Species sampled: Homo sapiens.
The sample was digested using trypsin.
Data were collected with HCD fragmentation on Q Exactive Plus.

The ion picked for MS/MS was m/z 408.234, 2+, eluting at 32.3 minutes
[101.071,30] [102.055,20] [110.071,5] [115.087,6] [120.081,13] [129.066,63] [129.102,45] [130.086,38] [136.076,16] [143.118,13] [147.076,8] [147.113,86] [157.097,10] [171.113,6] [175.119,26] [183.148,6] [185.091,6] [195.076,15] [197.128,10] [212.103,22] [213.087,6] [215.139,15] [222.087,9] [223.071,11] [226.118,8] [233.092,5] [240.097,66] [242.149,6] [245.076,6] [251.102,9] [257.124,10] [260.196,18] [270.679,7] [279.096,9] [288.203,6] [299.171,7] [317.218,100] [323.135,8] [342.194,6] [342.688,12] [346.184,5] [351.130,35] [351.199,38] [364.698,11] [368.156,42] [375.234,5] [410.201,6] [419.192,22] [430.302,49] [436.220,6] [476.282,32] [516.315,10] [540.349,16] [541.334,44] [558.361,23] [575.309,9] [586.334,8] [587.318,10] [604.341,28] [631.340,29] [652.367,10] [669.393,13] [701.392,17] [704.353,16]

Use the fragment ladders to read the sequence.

Converting the precursor at m/z 408.234 (2+) to neutral mass gives 814.453 Da.

In the y series, reading runs from the C-terminus and begins at water plus a proton (19.018):
y1 147.113: +128.095 = K
y2 260.196: +113.083 = L/I
y3 317.218: +57.022 = G
y4 430.302: +113.084 = L/I
y5 558.361: +128.059 = Q
Remainder from the last y ion to MH+: 257.10 = perhaps A + W, or C(+57.02) + P, or E + Q (order unknown)

Reading, N- to C-terminus: (257.10 Da)QLGLK (unresolved stretches are given as masses). L stands for leucine or isoleucine, which have the same mass.

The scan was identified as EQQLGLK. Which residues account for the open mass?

- EQ: calculated 257.101, observed 257.10
Peptide mass: 814.455 Da (calculated).

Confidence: 0.99
Ions assigned: 101.071 is Imm-Q; 102.055 is a1; 129.102 is y1-H2O; 130.086 is y1-NH3; 147.113 is y1; 240.097 is b2-H2O; 260.196 is y2; 299.171 is internal QLG; 317.218 is y3; 368.156 is b3-H2O; 430.302 is y4; 541.334 is y5-NH3; 558.361 is y5; 669.393 is y6-NH3
Probably co-isolated: LPQTLSR [z=2] - 175.119 is y1; 375.234 is y3; 476.282 is y4; 604.341 is y5; 701.392 is y6